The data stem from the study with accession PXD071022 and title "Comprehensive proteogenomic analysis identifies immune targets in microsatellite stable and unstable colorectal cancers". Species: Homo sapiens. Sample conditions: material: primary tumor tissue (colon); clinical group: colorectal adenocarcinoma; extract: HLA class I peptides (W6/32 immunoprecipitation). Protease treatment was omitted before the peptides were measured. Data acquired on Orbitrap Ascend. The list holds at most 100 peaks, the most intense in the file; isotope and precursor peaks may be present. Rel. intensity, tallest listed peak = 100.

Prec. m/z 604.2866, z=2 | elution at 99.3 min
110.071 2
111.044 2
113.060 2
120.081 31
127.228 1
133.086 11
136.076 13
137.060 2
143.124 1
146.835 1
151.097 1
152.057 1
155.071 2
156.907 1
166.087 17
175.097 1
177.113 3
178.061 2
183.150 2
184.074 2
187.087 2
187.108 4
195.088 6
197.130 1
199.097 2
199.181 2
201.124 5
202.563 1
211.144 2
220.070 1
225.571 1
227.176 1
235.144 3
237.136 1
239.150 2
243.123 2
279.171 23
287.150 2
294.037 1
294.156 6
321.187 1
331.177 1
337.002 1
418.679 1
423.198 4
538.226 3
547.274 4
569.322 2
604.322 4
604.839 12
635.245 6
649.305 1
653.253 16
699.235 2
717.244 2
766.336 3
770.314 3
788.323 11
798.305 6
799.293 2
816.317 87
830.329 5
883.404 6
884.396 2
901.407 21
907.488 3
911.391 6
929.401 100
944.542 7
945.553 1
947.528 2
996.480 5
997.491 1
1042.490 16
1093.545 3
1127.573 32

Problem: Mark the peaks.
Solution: y1 at 166.087 | y2 at 279.171 | b2 at 195.088 | b3 at 294.156 | b4 at 423.198 | b5 at 538.226 | b6 at 653.253 | b7 at 816.317 | b8 at 929.401 | b9 at 1042.490 | b6-18 at 635.245 | b7-18 at 798.305 | b8-18 at 911.391 | a7 at 788.323 | a8 at 901.407 | int(IL-28) at 199.181 | int(IL) at 227.176 | int(HV) at 237.136 | H immonium at 110.071 | F immonium at 120.081 | Y immonium at 136.076

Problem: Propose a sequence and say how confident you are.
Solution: GHVEDDYILF (prob. 0.99)

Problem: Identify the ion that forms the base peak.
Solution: For m/z 929.401, the assignment is b8: the first 8 residues (GHVEDDYI), charge 1+.

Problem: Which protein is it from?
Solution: GPN-loop GTPase 3 (GPN3, Q9UHW5), residues 96 to 105.

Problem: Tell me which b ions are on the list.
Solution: b2, b3, b4, b5, b6, b7, b8 and b9.

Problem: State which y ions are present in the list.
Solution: y1 and y2.